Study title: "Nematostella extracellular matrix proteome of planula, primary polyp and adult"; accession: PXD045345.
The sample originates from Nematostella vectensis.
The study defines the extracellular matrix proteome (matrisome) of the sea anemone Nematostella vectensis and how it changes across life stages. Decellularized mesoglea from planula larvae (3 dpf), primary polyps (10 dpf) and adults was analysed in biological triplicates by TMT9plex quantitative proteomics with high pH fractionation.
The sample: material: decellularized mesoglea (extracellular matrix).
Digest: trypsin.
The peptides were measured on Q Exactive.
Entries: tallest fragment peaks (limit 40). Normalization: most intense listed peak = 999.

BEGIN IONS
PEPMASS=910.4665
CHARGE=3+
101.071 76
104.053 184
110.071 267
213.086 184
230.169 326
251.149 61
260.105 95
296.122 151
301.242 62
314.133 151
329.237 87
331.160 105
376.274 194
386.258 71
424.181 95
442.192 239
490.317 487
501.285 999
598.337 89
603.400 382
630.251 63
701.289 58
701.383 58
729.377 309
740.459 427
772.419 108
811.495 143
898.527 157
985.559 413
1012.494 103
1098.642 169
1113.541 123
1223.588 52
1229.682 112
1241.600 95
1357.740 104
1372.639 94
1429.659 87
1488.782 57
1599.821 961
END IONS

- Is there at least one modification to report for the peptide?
  Yes, namely a TMT 6/10/11-plex tag on the N-terminus and a TMT 6/10/11-plex tag on K22.

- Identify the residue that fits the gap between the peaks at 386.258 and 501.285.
  The step is 115.027; aspartate (D) has residue mass 115.027 and matches it.

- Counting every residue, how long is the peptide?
  Peptide length = 22 residues.

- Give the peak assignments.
  * 376.274 = y_1
* 490.317 = y_2
* 603.400 = y_3
* 740.459 = y_4
* 811.495 = y_5
* 898.527 = y_6
* 985.559 = y_7
* 1098.642 = y_8
* 1229.682 = y_9
* 1357.740 = y_11
* 1488.782 = y_12
* 329.237 = b_1
* 386.258 = b_2
* 501.285 = b_3
* 598.337 = b_4
* 729.377 = b_5
* 1012.494 = b_8
* 1113.541 = b_9
* 1241.600 = b_10
* 1372.639 = b_11
* 1429.659 = b_12
* 1599.821 = y_13-NH3
* 1223.588 = b_10-H2O
* 301.242 = a_1
* 701.383 = a_5
* 213.086 = int. DP
* 251.149 = int. HL
* 260.105 = int. QM
* 296.122 = int. PDT-H2O
* 314.133 = int. PDT
* 442.192 = int. PDTQ
* 630.251 = int. PDTQMG
* 101.071 = immonium Q
* 104.053 = immonium M
* 110.071 = immonium H
* 230.169 = intact tag

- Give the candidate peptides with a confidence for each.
  (+229.16)-VGDPMAPDTQMGAMISSAHLNK(+229.16), secure, 99%

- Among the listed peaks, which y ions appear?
  y1, y2, y3, y4, y5, y6, y7, y8, y9, y11 and y12.

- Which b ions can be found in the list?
  b1, b2, b3, b4, b5, b8, b9, b10, b11 and b12.

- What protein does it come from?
  Aldehyde dehydrogenase domain-containing protein (NEMVEDRAFT_v1g192075, A7SPJ4), residues 289 to 310.

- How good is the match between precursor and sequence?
  Error in ppm: +0.9 (calculated m/z 910.4657).